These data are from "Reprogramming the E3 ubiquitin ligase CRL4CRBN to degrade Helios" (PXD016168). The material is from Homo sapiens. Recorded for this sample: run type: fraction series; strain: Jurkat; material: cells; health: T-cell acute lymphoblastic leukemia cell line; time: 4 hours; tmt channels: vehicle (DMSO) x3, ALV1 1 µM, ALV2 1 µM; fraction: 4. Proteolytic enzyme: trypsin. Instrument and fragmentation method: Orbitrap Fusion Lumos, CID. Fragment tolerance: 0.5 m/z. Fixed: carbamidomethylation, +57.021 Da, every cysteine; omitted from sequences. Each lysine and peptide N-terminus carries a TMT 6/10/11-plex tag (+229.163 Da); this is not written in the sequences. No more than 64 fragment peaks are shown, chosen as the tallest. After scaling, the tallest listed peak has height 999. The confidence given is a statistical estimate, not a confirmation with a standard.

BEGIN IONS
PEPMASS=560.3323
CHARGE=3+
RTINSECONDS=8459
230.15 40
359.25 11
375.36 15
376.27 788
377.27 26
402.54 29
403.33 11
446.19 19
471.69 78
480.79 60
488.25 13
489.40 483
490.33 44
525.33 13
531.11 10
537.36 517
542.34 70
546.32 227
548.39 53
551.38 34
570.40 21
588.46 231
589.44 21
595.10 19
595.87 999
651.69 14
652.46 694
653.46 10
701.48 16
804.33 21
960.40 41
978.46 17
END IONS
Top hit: SDVCISSLVLK - 99%
PTMs: only the fixed ones
Elemental formula: C68[13C]8H133N15[15N]2O22S
Theoretical neutral mass: 1677.9741 Da
Mass error: +0.6 ppm
Cleavages seen: 5 of 10
Source protein: Microcephalin (MCPH1, Q8NEM0)
Protein's organism: Homo sapiens
Precursor neutral mass: 1677.975 Da
Residues the ladder does not order: S1-I5
Fragment matches: b9++ at 595.87 | y1 at 376.27 | b10++ at 652.46 | b8-H2O++ at 537.36 | y2 at 489.40 | y3 at 588.46 | b8++ at 546.32 | b7-H2O++ at 480.79 | y2 M+1 at 490.33 | b7-H2O at 960.40 | y1 M+1 at 377.27 | y3-H2O at 570.40 | y3 M+1 at 589.44 | b5 at 804.33 | b7 at 978.46 | y4 at 701.48